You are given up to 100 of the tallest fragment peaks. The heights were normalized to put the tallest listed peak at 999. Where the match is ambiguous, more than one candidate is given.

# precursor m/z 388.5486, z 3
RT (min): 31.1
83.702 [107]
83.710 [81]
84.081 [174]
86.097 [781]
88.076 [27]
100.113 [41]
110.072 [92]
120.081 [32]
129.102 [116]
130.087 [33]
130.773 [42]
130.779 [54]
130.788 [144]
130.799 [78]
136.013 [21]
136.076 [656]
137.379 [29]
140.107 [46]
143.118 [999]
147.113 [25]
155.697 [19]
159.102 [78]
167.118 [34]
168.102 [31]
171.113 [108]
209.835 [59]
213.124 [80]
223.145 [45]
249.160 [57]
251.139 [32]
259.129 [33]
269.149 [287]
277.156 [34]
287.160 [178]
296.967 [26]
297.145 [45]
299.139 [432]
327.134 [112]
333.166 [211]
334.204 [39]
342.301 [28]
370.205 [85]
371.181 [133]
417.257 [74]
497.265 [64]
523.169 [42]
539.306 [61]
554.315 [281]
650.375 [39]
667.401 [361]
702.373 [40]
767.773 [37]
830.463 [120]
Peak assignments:
147.113,y1 +K
417.257,y3 +RN
554.315,y4 +H
667.401,y5 +I
334.204,y5^2
830.463,y6 +Y
497.265,y7^2 +Y
171.113,b2 +GL
129.102,y1-H2O
130.087,y1-NH3
269.149,y4-NH3^2
650.375,y5-NH3
143.118,a2
249.160,internal-LY-CO
277.156,internal-LY
299.139,internal-YY-CO
327.134,internal-YY
84.081,immonium K-NH3
86.097,immonium L/I
110.072,immonium H
136.076,immonium Y
Match: GLYYIHRNK
P(correct): 99%
PTMs: none | Molecular formula: C54H82N16O13 | Calculated monoisotopic mass: 1162.6247 Da | Matched intensity: 71% | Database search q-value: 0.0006 | From protein: Cyclin-dependent kinase 9 (CDK9, P50750) | Protein positions: 136-144 | Taxon: Homo sapiens | Order taken from the database: G1-L2, R7-N8

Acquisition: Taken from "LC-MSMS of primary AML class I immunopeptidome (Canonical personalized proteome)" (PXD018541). Biological source: Homo sapiens. Sample details: material: leukemic blasts; clinical group: acute myeloid leukemia; extract: MHC class I peptides. The peptides were not produced by a protease digestion step. Mass spectrometer used: Q Exactive HF.